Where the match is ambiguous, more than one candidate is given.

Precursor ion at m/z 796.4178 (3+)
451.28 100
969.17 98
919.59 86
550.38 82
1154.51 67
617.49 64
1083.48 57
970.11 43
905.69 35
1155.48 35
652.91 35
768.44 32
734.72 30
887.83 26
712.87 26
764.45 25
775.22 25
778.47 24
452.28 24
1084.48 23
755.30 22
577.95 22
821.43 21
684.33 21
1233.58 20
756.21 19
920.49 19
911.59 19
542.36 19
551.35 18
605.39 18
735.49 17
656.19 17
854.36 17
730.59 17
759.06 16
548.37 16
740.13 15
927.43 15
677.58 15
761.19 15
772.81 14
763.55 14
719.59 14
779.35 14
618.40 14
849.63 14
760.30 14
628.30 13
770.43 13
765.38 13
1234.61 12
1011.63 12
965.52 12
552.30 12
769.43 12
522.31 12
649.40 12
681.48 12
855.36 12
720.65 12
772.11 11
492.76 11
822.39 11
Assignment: (tmtpro)-ENSEYGVAPEWGDVVK(tmtpro)
Match probability: 99%
Modifications: a TMTpro tag on the N-terminus and a TMTpro tag on K16 | Elemental formula: C95[13C]14H165N21[15N]4O34 | Calculated mass: 2386.2302 Da | Mass error: +0.6 ppm | Matched intensity: 52% | Backbone bonds with an ion: 8 of 15 | Source protein: Chromodomain-helicase-DNA-binding protein 9 (CHD9, Q3L8U1) | Organism: Homo sapiens | Measured neutral mass: 2386.232 Da
Ions assigned:
451.28 100 = y1
969.17 98 = b15^2+
919.59 86 = b14^2+
550.38 82 = y2
1154.51 67 = b8
617.49 64 = y8^2+
1083.48 57 = b7
970.11 43 = ?
905.69 35 = ?
1155.48 35 = b8 isotope
652.91 35 = y9^2+
768.44 32 = ?
734.72 30 = ?
887.83 26 = ?
712.87 26 = ?
764.45 25 = y4
775.22 25 = ?
778.47 24 = ?
452.28 24 = y1 isotope
1084.48 23 = b7 isotope
755.30 22 = ?
577.95 22 = b8^2+
821.43 21 = y5
684.33 21 = ?
1233.58 20 = y8 or b9-H2O
756.21 19 = ?
920.49 19 = ?
911.59 19 = ?
542.36 19 = ?
551.35 18 = y2 isotope
605.39 18 = ?
735.49 17 = ?
656.19 17 = ?
854.36 17 = ?
730.59 17 = ?
759.06 16 = ?
548.37 16 = ?
740.13 15 = ?
927.43 15 = b5
677.58 15 = ?
761.19 15 = ?
772.81 14 = ?
763.55 14 = ?
719.59 14 = ?
779.35 14 = ?
618.40 14 = ?
849.63 14 = ?
760.30 14 = ?
628.30 13 = ?
770.43 13 = ?
765.38 13 = y4 isotope
1234.61 12 = ?
1011.63 12 = ?
965.52 12 = ?
552.30 12 = ?
769.43 12 = ?
522.31 12 = ?
649.40 12 = y3
681.48 12 = ?
855.36 12 = ?
720.65 12 = ?
772.11 11 = ?
492.76 11 = ?
822.39 11 = y5 isotope

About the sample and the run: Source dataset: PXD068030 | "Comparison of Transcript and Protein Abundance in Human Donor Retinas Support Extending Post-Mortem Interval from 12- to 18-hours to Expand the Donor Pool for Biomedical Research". The sample originates from Homo sapiens. The sample: material: retina (macular punch inferior to fovea); mixed in multiplex: post-mortem interval 12 h and 18 h, 7 donors; fraction: high pH fraction 22% acetonitrile. Enzyme: trypsin. Peptides were fragmented with CID and the spectra were recorded on Orbitrap Eclipse. MS2 resolution: low (0.5 m/z tolerance).